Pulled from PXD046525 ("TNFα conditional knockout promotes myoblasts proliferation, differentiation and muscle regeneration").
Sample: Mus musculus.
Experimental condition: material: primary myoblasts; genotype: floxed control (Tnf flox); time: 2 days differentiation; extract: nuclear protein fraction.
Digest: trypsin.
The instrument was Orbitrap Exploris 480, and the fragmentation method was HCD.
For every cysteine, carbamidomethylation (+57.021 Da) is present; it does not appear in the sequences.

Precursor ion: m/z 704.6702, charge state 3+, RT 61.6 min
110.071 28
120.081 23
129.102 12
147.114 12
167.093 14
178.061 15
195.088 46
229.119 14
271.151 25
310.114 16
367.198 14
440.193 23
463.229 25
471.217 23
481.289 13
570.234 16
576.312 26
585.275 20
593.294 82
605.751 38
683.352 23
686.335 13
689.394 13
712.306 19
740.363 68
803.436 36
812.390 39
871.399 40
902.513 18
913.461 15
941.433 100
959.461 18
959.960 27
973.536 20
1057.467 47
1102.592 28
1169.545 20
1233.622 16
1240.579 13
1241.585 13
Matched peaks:
110.071,H immonium
120.081,F immonium
167.093,a2
195.088,b2
271.151,y2-H2O
310.114,b3
440.193,b8²⁺
463.229,y4
570.234,b10²⁺
576.312,y5
605.751,b11²⁺
689.394,y6
712.306,b13²⁺
803.436,y7
902.513,y8
959.461,y17²⁺
959.960,y17²⁺ iso1
973.536,y9
1102.592,y10
1233.622,y11
Top candidate: GHDIDFGHMEAVNLLSSNR, 99%
Mods: none | Monoisotopic mass: 2110.9854 Da | Explained intensity: 44% | Backbone bonds with an ion: 10 of 18 | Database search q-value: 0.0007 | Protein: AP-2 complex subunit alpha-2 (Ap2a2, P17427) | Location: 69-87 | Species: Mus musculus | Measured neutral mass: 2110.989 Da | Cleavage: one end was not made by the enzyme | Order not fixed by the main ion series: G1-H2, I4-H8, S16-R19